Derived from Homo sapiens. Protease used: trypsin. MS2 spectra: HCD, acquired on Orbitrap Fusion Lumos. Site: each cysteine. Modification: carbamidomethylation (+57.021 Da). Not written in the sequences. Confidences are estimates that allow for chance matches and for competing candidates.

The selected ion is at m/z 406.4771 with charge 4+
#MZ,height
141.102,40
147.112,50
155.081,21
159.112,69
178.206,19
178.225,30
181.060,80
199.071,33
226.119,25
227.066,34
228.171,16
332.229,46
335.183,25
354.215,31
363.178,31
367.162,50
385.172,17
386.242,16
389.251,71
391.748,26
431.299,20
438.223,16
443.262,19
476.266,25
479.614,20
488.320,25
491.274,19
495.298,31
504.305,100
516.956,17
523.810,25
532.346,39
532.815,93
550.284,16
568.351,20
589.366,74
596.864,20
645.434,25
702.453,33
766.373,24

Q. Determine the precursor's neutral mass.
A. Computed: 1621.879 Da. Method: (m/z − 1.00728) × 4.

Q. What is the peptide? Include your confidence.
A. EDSVKPGAHLTVK(+114.04)K [98%]

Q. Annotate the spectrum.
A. 532.815 (y9^2+) | 589.366 (y4) | 389.251 (y2) | 147.112 (y1) | 227.066 (b2-H2O) | 702.453 (y5) | 363.178 (PGAH internal) | 354.215 (KPGA internal) | 488.320 (y3) | 476.266 (PGAHL internal) | 226.119 (PGA internal) | 523.810 (y9-H2O^2+) | 766.373 (b8-H2O) | 596.864 (y10^2+) | 443.262 (TVK(+114.04) internal)